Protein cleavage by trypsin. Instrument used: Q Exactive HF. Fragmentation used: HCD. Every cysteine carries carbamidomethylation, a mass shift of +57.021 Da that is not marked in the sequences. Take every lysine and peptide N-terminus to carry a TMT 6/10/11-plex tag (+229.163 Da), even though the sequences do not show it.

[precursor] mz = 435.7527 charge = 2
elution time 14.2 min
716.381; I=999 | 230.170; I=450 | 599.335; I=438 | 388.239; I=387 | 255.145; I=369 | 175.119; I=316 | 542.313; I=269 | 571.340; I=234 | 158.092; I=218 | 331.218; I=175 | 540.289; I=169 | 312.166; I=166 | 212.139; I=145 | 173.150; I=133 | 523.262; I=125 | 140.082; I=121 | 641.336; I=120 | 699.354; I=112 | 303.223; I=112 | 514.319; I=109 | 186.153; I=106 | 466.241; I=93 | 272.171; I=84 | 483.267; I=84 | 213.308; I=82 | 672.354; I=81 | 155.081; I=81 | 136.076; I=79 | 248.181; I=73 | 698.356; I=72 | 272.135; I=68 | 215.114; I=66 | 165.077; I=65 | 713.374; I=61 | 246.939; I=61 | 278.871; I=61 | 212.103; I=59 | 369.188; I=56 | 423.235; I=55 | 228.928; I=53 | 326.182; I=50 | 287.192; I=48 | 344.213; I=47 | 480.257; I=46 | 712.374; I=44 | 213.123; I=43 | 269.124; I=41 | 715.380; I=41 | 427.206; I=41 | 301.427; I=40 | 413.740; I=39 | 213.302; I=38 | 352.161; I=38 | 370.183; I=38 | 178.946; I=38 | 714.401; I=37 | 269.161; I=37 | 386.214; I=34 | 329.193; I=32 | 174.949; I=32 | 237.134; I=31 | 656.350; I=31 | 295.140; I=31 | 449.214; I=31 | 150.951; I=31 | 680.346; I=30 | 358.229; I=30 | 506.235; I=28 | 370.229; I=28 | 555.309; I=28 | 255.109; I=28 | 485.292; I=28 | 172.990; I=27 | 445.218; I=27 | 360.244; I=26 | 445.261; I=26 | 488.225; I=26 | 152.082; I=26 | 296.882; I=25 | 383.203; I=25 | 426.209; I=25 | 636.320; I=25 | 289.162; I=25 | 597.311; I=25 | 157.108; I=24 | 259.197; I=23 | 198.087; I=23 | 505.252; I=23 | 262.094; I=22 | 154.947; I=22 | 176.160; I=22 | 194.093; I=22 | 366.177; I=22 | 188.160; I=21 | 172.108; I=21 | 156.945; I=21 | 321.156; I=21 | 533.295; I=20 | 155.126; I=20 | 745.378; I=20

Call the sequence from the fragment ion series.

Charge 2+ and m/z 435.7527 put the neutral mass of the precursor at 869.491 Da.

From a start of water plus a proton (19.018), the y ions read from the C-terminal end:
y1 175.119: +156.101 = R
y2 272.171: +97.052 = P
y3 329.193: +57.022 = G
y4 386.214: +57.021 = G
y5 483.267: +97.053 = P
y6 540.289: +57.022 = G
MH+ minus the last y ion: 330.21 = T with the terminal +229.16

The b ladder begins at 1.007 (a proton) and is read from the N-terminus:
b1 331.218: +330.211 = T with the terminal +229.16
b2 388.239: +57.021 = G
b3 485.292: +97.053 = P
b4 542.313: +57.021 = G
b5 599.335: +57.022 = G
Remaining mass between the last b ion and MH+ - H2O: 253.15 = maybe P + R; order not shown

The peptide that matches is TGPGGPR, with a calculated mass of 869.492 Da.

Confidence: firm, 99%
Peak identities: 157.108 y1-H2O | 158.092 y1-NH3 | 175.119 y1 | 212.103 internal GPG | 230.170 tag ion | 255.145 y2-NH3 | 269.124 internal GPGG | 272.171 y2 | 303.223 a1 | 312.166 y3-NH3 | 329.193 y3 | 331.218 b1 | 360.244 a2 | 369.188 y4-NH3 | 370.229 b2-H2O | 386.214 y4 | 388.239 b2 | 466.241 y5-NH3 | 483.267 y5 | 485.292 b3 | 514.319 a4 | 523.262 y6-NH3 | 540.289 y6 | 542.313 b4 | 571.340 a5 | 599.335 b5